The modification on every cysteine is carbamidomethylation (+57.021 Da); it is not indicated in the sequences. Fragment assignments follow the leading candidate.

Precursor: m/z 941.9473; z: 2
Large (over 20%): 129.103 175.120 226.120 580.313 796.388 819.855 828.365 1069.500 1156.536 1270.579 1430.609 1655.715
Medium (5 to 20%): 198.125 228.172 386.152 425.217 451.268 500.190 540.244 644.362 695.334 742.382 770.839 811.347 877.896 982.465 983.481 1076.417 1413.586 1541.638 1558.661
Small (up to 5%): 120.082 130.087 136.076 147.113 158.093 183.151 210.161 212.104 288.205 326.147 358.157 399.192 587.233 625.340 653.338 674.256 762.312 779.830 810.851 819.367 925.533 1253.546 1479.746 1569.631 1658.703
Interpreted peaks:
y1	175.120
y2	288.205
y3	451.268
y4	580.313
y5	695.334
y6	796.388
y7	982.465
y8	1069.500
y9	1156.536
y10	1270.579
y11	1430.609
y12	1558.661
y12++	779.830
y13	1655.715
y13++	828.365
y14++	877.896
b2	228.172
y1-NH3	158.093
y10-NH3	1253.546
y11-NH3	1413.586
y12-NH3	1541.638
y12-H2O++	770.839
y13-H2O++	819.367
y13-NH3++	819.855
b2-H2O	210.161
internal PQ-CO	198.125
internal PQ	226.120
internal PQC	386.152
internal PQCNSS	674.256
imm(Y)	136.076
Interpretation: KVPQCNSSWTDEYIR
Estimated confidence: confident, 99%
Modified residues: only the fixed ones; Molecular formula: C81H123N23O27S; Monoisotopic mass: 1881.8679 Da; Error: +6.4 ppm; Explained intensity: 77%; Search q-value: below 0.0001; Order not shown by the fragments: none

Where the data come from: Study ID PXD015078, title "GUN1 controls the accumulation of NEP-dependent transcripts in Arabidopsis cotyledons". The sample under study is from Arabidopsis thaliana. Sample details: strain: Col-0; genotype: wild type; material: seedlings (cotyledons); treatment: lincomycin; time: 6 days after sowing; extract: soluble protein fraction. For digestion, trypsin was used. MS instrument: Q Exactive.